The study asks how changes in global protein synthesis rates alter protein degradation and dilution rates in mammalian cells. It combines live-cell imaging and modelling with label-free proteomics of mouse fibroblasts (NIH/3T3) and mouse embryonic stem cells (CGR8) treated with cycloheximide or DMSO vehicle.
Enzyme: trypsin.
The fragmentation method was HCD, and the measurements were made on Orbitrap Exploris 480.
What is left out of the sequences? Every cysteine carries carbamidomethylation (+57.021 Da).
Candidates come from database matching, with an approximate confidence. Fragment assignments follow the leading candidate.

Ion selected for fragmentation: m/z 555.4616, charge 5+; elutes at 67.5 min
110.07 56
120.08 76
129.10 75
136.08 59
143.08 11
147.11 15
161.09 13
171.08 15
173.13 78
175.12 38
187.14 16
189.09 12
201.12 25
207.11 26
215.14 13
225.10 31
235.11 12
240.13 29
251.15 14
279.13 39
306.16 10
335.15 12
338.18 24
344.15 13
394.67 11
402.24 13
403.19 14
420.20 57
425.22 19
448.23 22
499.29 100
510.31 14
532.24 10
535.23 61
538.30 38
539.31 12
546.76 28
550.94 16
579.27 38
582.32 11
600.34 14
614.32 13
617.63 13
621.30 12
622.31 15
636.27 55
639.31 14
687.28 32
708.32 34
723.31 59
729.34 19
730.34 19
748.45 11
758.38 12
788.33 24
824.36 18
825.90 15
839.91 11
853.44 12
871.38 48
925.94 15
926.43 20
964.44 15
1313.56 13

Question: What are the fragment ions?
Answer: 110.07 = immonium H; 136.08 = immonium Y; 173.13 = a(2); 175.12 = y(1); 201.12 = b(2); 306.16 = y(2); 338.18 = LSH internal; 420.20 = y(3); 425.22 = b(4); 535.23 = y(4); 538.30 = b(5); 617.63 = b(17)^3+; 636.27 = y(5); 723.31 = y(6); 758.38 = b(14)^2+; 824.36 = y(7); 839.91 = b(15)^2+; 925.94 = b(17)^2+; 926.43 = b(17)^2+ M+1

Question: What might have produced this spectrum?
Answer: SLSHLPLHSNKEDGYDGVTSTDNMR, confident, 99%